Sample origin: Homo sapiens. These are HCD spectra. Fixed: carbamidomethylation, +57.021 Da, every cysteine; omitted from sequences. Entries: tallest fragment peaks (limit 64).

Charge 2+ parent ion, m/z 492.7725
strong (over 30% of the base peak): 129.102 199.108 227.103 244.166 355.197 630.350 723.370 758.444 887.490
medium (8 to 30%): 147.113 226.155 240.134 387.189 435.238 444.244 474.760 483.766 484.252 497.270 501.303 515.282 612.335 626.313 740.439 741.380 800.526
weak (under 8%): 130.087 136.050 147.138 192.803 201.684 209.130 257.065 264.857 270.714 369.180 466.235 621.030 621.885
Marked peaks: y1-H2O = 129.102 | y1-NH3 = 130.087 | y1 = 147.113 | a2 = 199.108 | y2-H2O = 226.155 | b2 = 227.103 | y2 = 244.166 | b3 = 355.197 | int EKE-H2O = 369.180 | int EKE = 387.189 | y7-H2O^2 = 435.238 | y7^2 = 444.244 | b4-H2O = 466.235 | precursor-H2O^2 = 483.766 | precursor-NH3^2 = 484.252 | y4 = 501.303 | int EKEK = 515.282 | b5 = 612.335 | y5 = 630.350 | b6-H2O = 723.370 | y6-H2O = 740.439 | b6 = 741.380 | y6 = 758.444 | y7 = 887.490
Candidate sequences:
1. PEKEKEPK: 99%
Modifications: none; Calculated monoisotopic mass: 983.5288 Da; Precursor mass error: +1.7 ppm; Bond coverage: 7 of 7; Taxon: Homo sapiens; Neutral mass: 983.530 Da; Residues whose order the peaks leave open: none